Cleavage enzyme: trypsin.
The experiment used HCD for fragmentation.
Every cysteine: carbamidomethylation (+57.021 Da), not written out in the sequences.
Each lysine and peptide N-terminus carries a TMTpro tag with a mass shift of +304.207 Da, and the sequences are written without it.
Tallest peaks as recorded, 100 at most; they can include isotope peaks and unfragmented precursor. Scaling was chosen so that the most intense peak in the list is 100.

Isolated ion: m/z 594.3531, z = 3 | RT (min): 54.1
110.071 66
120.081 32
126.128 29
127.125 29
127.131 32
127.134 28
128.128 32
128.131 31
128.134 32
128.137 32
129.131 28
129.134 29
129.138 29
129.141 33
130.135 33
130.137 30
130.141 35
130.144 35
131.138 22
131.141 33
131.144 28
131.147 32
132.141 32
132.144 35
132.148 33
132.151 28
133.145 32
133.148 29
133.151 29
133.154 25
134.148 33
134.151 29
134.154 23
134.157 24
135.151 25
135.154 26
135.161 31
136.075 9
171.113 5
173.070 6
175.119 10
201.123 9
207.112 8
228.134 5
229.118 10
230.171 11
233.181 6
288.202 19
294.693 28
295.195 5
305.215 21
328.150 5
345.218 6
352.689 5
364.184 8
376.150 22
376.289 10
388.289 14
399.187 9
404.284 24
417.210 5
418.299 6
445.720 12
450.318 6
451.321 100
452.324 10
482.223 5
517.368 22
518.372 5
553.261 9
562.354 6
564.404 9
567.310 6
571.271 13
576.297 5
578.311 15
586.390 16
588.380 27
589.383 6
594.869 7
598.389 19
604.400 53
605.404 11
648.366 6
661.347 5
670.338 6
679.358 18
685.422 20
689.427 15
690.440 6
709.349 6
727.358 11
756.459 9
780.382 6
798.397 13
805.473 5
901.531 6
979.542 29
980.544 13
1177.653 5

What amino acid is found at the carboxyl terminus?
Lysine, written K.

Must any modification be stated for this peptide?
None.

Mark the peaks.
451.32 y1+
588.38 y2+
294.69 y2++
689.43 y3+
345.22 y3++
1177.65 y7+
404.28 b1+
517.37 b2+
604.40 b3+
979.54 b6+
586.39 b3-H2O+
376.29 a1+
201.12 internal LS
229.12 internal DL
376.15 internal PYD
110.07 imm. H
136.08 imm. Y
305.22 tag ion
126.13 tag reporter
127.13 tag reporter
127.13 tag reporter
127.13 tag reporter
128.13 tag reporter
128.13 tag reporter
128.13 tag reporter
128.14 tag reporter
129.13 tag reporter
129.13 tag reporter
129.14 tag reporter
129.14 tag reporter
130.14 tag reporter
130.14 tag reporter
130.14 tag reporter
130.14 tag reporter
131.14 tag reporter
131.14 tag reporter
131.14 tag reporter
131.15 tag reporter
132.14 tag reporter
132.14 tag reporter
132.15 tag reporter
132.15 tag reporter
133.15 tag reporter
133.15 tag reporter
133.15 tag reporter
133.15 tag reporter
134.15 tag reporter
134.15 tag reporter
134.15 tag reporter
134.16 tag reporter
135.15 tag reporter
135.15 tag reporter
135.16 tag reporter
295.20 y2++ isotope
452.32 y1+ isotope
518.37 b2+ isotope
589.38 y2+ isotope
605.40 b3+ isotope
980.54 b6+ isotope

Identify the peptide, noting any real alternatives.
1. VLSPYDLTHK 0.99